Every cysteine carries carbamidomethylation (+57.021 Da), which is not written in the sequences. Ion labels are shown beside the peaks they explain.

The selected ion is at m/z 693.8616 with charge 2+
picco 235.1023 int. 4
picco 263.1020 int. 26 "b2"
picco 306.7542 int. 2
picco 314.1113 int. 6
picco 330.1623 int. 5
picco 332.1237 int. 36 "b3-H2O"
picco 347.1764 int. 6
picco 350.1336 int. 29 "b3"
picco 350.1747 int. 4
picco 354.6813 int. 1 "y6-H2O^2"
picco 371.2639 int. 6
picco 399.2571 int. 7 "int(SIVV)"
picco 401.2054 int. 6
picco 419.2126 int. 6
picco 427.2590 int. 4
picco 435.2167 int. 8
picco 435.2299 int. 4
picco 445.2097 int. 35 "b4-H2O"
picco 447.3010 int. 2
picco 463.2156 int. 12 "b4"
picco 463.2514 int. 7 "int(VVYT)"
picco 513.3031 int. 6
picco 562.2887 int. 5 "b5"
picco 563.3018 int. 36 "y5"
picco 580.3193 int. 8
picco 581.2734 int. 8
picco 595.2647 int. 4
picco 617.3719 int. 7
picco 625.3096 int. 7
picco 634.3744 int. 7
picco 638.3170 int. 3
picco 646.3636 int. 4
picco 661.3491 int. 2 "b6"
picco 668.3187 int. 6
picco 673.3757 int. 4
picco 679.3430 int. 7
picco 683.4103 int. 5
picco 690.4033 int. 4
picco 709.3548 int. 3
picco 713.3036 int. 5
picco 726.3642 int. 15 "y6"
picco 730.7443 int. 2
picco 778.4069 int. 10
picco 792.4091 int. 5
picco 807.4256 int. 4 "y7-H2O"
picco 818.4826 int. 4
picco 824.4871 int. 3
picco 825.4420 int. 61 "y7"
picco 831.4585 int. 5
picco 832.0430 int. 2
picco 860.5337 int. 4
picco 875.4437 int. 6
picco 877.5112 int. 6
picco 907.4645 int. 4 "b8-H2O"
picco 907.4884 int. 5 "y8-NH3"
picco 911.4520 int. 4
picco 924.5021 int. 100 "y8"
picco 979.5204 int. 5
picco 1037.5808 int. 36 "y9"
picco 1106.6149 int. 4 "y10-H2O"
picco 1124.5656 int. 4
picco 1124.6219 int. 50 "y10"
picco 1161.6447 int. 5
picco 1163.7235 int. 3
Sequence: DFSIVVYTLSDK [almost certain, 99%]
Modifications: none | Calculated mass: 1385.7078 Da | Error: +0.6 ppm | Explained intensity: 68% | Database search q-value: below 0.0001 | Precursor neutral mass: 1385.709 Da | Residues whose order the peaks leave open: D1-F2, T8-K12

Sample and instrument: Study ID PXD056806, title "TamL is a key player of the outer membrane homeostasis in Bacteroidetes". Sample source (organism): Flavobacterium johnsoniae. Experimental condition: medium: CYE medium. The peptides come from proteins digested with trypsin. The instrument in this experiment was timsTOF Pro.